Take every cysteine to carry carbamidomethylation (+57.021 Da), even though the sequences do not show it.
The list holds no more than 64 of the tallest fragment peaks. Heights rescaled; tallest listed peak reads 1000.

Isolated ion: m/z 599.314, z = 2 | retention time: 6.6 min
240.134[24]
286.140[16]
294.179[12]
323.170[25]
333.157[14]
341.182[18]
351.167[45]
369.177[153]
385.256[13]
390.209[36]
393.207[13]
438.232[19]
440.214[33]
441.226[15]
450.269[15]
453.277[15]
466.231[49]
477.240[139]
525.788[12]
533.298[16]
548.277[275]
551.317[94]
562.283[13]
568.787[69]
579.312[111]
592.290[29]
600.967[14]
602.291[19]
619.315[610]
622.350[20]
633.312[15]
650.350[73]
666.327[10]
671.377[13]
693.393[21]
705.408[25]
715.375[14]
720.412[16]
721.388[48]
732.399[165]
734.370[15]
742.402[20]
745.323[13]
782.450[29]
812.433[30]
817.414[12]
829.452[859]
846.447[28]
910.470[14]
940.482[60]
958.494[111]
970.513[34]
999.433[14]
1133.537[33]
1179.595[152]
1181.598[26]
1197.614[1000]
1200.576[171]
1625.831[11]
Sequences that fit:
#1 [Glu->pyro-Glu]-EKEPIAASTNR (medium, 70%)
Peaks accounted for:
- 240.134: b2
- 341.182: a3
- 351.167: b3-18
- 369.177: b3
- 390.209: y3
- 438.232: a4
- 466.231: b4
- 477.240: y4
- 548.277: y5
- 551.317: a5
- 562.283: b5-17
- 579.312: b5
- 602.291: y6-17
- 619.315: y6
- 650.350: b6
- 693.393: a7
- 715.375: y7-17
- 721.388: b7
- 732.399: y7
- 812.433: y8-17
- 829.452: y8
- 940.482: y9-18
- 958.494: y9
- 1197.614: prec

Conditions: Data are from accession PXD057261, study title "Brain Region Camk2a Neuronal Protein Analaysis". Biological source: Mus musculus. Conditions of this sample: extract: BONCAT-labelled protein enrichment (DBCO beads). Protein cleavage by trypsin. Spectra were acquired on timsTOF Pro.